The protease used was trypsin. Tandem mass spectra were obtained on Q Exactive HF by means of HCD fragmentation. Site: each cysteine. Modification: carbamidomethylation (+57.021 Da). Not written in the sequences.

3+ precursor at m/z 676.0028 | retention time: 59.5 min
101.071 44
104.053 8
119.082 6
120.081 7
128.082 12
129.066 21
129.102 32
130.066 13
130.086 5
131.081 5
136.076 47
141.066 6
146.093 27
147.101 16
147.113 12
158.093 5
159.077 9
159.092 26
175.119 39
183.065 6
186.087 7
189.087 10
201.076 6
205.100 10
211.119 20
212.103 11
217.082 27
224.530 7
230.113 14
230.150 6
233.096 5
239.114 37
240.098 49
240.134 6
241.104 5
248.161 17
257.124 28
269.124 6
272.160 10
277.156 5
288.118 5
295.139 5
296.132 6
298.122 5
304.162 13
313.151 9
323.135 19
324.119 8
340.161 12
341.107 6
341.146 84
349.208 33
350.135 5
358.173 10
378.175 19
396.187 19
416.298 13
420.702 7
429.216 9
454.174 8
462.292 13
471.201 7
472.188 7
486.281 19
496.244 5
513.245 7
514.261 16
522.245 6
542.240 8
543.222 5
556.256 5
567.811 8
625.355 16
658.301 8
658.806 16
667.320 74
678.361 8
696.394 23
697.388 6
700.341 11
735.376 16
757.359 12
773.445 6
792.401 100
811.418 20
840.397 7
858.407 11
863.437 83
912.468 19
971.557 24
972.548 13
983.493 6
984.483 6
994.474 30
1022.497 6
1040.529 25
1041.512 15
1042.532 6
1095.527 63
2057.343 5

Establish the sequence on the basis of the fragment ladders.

Taking the precursor at m/z 676.0028 with its charge of 3+, we get a neutral mass of 2024.987 Da.

y ions read from the C-terminal end; the starting point is water plus a proton (19.018):
y1 147.113: +128.095 = K
y2 248.161: +101.048 = T
y3 349.208: +101.047 = T
y4 462.292: +113.084 = L/I
y5 625.355: +163.063 = Y
y6 696.394: +71.039 = A
y7 811.418: +115.024 = D
y8 912.468: +101.050 = T
y9 983.493: +71.025 = A
y10 1040.529: +57.036 = G
Mass difference, last y ion to MH+: 985.46 = unidentified residues

From the N-terminus, the b series, with one proton (1.007) as its origin:
b(n) 514.261: +513.254 = unidentified residues
b(n) 700.341: +186.080 = W
b(n) 757.359: +57.018 = G
b(n) 858.407: +101.048 = T

Joining the ladders at b 858.407 and y 1040.529: 128.07 = Q

Putting the steps together: [gap 513.254]WGTQGATDAYLTTK. This is not a full sequence. L stands for leucine or isoleucine, which have the same mass.

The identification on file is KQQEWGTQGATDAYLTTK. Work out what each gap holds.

513.254 = KQQE (calculated 513.255)
Whole peptide: calculated 2024.980 Da, measured 2024.987.

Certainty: 0.99
Annotated peaks:
101.071  imm Q
129.102  y1-H2O
130.086  y1-NH3
136.076  imm Y
147.113  y1
159.092  imm W
212.103  internal GAT-H2O
230.113  internal GAT
230.150  y2-H2O
240.134  b2-NH3
248.161  y2
288.118  internal ATD
349.208  y3
350.135  internal DAY
420.702  b7-H2O^2
462.292  y4
496.244  b4-H2O
513.245  b9-H2O^2
514.261  b4
522.245  b9^2
625.355  y5
696.394  y6
700.341  b5
757.359  b6
811.418  y7
840.397  b7-H2O
858.407  b7
912.468  y8
983.493  y9
1040.529  y10
Another precursor seems to contribute: QQTMAGGFNIER (2+, m/z 676.33): y1 175.119, b2 257.124, y2 304.162, b3 358.173, y5 678.361, y6 735.376, y7 792.401, y8 863.437, y9 994.474, y10 1095.527